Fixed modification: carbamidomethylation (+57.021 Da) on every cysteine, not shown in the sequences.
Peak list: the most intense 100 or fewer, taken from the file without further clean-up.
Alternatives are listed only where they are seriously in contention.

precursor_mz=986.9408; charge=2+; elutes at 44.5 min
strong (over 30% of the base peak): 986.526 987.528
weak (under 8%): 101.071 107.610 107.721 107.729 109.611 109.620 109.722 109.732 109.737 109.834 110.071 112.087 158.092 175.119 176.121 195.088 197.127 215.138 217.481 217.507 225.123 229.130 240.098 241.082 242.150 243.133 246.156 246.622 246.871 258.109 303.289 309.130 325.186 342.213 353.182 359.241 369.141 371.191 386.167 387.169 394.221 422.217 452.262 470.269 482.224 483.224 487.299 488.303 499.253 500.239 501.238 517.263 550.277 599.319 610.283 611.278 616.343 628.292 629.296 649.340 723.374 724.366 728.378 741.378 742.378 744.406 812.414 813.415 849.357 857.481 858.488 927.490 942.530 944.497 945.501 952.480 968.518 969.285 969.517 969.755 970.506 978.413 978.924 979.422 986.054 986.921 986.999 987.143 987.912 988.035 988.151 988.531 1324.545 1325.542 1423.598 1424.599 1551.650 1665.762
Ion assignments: 101.071: imm. Q | 110.071: imm. H | 112.087: imm. R-NH3 | 158.092: y1-NH3 | 175.119: y1 | 176.121: y1 M+1 | 195.088: b2 | 309.130: b3 | 394.221: a4 | 422.217: b4 | 550.277: b5 | 649.340: b6 | 849.357: y7 | 978.413: y8 | 979.422: y8 M+1 | 1324.545: y11 | 1325.542: y11 M+1 | 1423.598: y12 | 1424.599: y12 M+1 | 1551.650: y13
Candidates, best first:
  HGNIQVSCVECSNQQGR, 0.90
PTMs: only the fixed ones; Theoretical neutral mass: 1971.8639 Da; Matched intensity: 3%; Bonds covered: 8 of 16; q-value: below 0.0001; Species: Homo sapiens; Measured neutral mass: 1971.867 Da; Order not shown by the fragments: H1-G2, S7-V9, C11-G16

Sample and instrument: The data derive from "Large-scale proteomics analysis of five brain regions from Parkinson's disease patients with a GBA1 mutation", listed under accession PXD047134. This one is from Homo sapiens. Sample details: material: brain tissue; clinical group: idiopathic Parkinson's disease. enzyme=trypsin. The instrument in this experiment was Q Exactive HF; ions were fragmented by HCD.